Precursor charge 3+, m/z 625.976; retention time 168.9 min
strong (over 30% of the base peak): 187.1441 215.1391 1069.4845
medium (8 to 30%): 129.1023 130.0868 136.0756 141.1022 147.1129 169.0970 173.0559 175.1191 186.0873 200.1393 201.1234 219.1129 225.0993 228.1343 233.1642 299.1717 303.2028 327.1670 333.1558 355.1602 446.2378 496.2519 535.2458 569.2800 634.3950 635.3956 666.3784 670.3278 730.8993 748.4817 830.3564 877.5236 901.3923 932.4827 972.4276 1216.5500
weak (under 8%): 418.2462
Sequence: TIFANLFPAAC(cam)TGAHER
Probability: 99%
Calculated mass: 1874.9098 Da
Organism: Homo sapiens
Order taken from the database: T1-I2, F3-L6, G13-E16
Labelled peaks:
175.1191  y1+
569.2800  y5+
670.3278  y6+
830.3564  y7+
901.3923  y8+
972.4276  y9+
1069.4845  y10+
535.2458  y10++
1216.5500  y11+
215.1391  b2+
187.1441  a2+
141.1022  int(PA-CO)
169.0970  int(PA)
186.0873  int(AN)
200.1393  int(NL-CO)
219.1129  int(FA)
228.1343  int(NL)
299.1717  int(ANL)
333.1558  int(FAN)
446.2378  int(IFAN)

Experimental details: Taxonomy: Homo sapiens. Sample details: material: cell line; strain: COV318. The spectra were recorded with HCD fragmentation.